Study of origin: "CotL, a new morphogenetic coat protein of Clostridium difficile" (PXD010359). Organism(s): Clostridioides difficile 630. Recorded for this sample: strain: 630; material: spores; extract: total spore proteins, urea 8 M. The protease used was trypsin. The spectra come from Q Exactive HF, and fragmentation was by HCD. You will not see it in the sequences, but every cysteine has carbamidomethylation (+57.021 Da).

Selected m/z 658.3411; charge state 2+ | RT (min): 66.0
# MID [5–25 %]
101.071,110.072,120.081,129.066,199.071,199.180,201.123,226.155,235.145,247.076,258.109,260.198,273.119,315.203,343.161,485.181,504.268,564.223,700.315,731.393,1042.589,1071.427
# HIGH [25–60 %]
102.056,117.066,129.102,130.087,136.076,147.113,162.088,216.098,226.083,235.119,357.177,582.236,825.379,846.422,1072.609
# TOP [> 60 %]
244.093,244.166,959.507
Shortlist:
- NEIIDNIEDIK (0.99)
Mods: none; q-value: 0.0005; Protein: Cysteine desulfurase (iscS1, Q189U9); Observed mass: 1314.668 Da; Residues whose order the peaks leave open: N1-E2, N6-I7, E8-D9
Peak annotations: 147.113 y_1, 260.198 y_2, 504.268 y_4, 731.393 y_6, 846.422 y_7, 959.507 y_8, 244.093 b_2, 357.177 b_3, 129.102 y_1-H2O, 130.087 y_1-NH3, 226.083 b_2-H2O, 216.098 a_2, 343.161 internal IDN, 102.056 E immonium